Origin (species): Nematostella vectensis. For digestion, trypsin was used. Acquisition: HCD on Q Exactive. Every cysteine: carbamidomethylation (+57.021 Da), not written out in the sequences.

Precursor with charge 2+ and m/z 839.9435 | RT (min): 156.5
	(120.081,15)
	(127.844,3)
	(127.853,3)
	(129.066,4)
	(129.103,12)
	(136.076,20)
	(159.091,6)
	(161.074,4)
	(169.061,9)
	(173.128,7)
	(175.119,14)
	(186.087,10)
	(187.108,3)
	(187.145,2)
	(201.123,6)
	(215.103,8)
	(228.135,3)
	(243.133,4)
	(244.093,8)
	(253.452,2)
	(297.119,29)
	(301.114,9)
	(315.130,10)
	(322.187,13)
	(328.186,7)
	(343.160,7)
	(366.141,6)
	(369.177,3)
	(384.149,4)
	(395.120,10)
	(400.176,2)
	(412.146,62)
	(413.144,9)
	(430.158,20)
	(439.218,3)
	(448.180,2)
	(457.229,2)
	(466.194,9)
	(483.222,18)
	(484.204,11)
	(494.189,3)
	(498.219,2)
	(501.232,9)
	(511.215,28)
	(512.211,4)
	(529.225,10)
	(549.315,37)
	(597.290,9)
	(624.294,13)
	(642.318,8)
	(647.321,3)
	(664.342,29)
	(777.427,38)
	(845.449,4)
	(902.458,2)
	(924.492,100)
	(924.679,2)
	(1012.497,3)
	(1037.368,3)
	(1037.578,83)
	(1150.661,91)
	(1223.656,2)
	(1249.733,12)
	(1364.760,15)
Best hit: EGQDVLLFIDNIFR (99%)
Modifications: none
Molecular formula: C77H119N19O23
Calculated mass: 1677.8726 Da
Mass error: -0.1 ppm
Explained intensity: 78%
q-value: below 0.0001
Observed mass: 1677.872 Da
Order taken from the database: E1-Q3, N11-I12
Identified fragments:
	(120.081,15) <F immonium>
	(127.844,3) <?>
	(127.853,3) <?>
	(129.066,4) <?>
	(129.103,12) <?>
	(136.076,20) <?>
	(159.091,6) <?>
	(161.074,4) <?>
	(169.061,9) <b2-H2O>
	(173.128,7) <?>
	(175.119,14) <y1>
	(186.087,10) <int GQ>
	(187.108,3) <int DV-CO>
	(187.145,2) <?>
	(201.123,6) <?>
	(215.103,8) <int DV>
	(228.135,3) <int NI>
	(243.133,4) <?>
	(244.093,8) <int QD>
	(253.452,2) <?>
	(297.119,29) <b3-H2O>
	(301.114,9) <int GQD>
	(315.130,10) <b3>
	(322.187,13) <y2>
	(328.186,7) <int DVL>
	(343.160,7) <int QDV>
	(366.141,6) <?>
	(369.177,3) <?>
	(384.149,4) <?>
	(395.120,10) <?>
	(400.176,2) <?>
	(412.146,62) <b4-H2O>
	(413.144,9) <?>
	(430.158,20) <b4>
	(439.218,3) <?>
	(448.180,2) <?>
	(457.229,2) <?>
	(466.194,9) <?>
	(483.222,18) <?>
	(484.204,11) <?>
	(494.189,3) <?>
	(498.219,2) <?>
	(501.232,9) <a5>
	(511.215,28) <b5-H2O>
	(512.211,4) <?>
	(529.225,10) <b5>
	(549.315,37) <y4>
	(597.290,9) <?>
	(624.294,13) <b6-H2O>
	(642.318,8) <?>
	(647.321,3) <y5-NH3>
	(664.342,29) <y5>
	(777.427,38) <y6>
	(845.449,4) <?>
	(902.458,2) <b8>
	(924.492,100) <y7>
	(924.679,2) <?>
	(1012.497,3) <?>
	(1037.368,3) <?>
	(1037.578,83) <y8>
	(1150.661,91) <y9>
	(1223.656,2) <?>
	(1249.733,12) <y10>
	(1364.760,15) <y11>